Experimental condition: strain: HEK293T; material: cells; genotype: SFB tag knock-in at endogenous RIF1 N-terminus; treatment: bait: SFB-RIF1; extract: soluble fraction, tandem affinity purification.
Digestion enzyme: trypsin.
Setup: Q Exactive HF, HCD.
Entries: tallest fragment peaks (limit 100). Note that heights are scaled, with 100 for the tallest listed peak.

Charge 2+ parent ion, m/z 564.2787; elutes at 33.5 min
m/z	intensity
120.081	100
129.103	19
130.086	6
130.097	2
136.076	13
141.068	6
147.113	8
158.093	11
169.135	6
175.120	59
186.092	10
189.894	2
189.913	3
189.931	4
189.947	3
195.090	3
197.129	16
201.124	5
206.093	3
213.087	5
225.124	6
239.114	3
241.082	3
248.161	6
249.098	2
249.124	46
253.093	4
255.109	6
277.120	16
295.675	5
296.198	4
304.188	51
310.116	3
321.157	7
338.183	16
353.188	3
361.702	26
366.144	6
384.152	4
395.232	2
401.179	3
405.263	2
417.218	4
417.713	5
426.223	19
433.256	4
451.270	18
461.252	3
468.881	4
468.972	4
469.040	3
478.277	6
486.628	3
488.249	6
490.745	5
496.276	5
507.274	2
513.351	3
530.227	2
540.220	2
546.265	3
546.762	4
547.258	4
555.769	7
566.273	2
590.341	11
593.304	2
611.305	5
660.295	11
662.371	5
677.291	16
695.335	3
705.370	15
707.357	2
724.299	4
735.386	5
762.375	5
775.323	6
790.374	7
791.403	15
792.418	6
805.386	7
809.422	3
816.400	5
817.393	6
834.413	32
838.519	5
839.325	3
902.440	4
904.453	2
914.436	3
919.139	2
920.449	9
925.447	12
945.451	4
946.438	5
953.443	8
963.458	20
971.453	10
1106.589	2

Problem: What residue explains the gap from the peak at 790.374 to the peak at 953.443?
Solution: Peak-to-peak difference 163.069; matches tyrosine (Y), residue mass 163.063.

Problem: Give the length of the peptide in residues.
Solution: Number of residues: 8.

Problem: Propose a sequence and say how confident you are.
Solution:
#1 FEEDRIYR	near certain, 99%

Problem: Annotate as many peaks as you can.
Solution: 120.081 is F immonium, 136.076 is Y immonium, 158.093 is y1-NH3, 175.120 is y1, 249.124 is a2, 277.120 is b2, 295.675 is y4-NH3 2+, 304.188 is y4 2+, 321.157 is y2-NH3, 338.183 is y2, 353.188 is y5-NH3 2+, 361.702 is y5 2+, 401.179 is int(EDR), 417.218 is y6-H2O 2+, 417.713 is y6-NH3 2+, 426.223 is y6 2+, 433.256 is y3-H2O, 451.270 is y3, 490.745 is y7 2+, 555.769 is precursor-NH3 2+, 590.341 is y4-NH3, 677.291 is b5, 705.370 is y5-NH3, 762.375 is a6, 790.374 is b6, 834.413 is y6-NH3, 925.447 is a7, 953.443 is b7, 963.458 is y7-NH3

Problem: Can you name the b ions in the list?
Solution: b2, b5, b6 and b7.

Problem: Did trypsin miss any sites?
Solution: 1 skipped, after R5.

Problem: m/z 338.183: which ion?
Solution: m/z: 338.183 | Ion: y2 | Description: the last 2 residues (YR), charge 1+

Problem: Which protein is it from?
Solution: Acetyl-CoA carboxylase 1 (ACACA, Q13085), residues 1364 to 1371.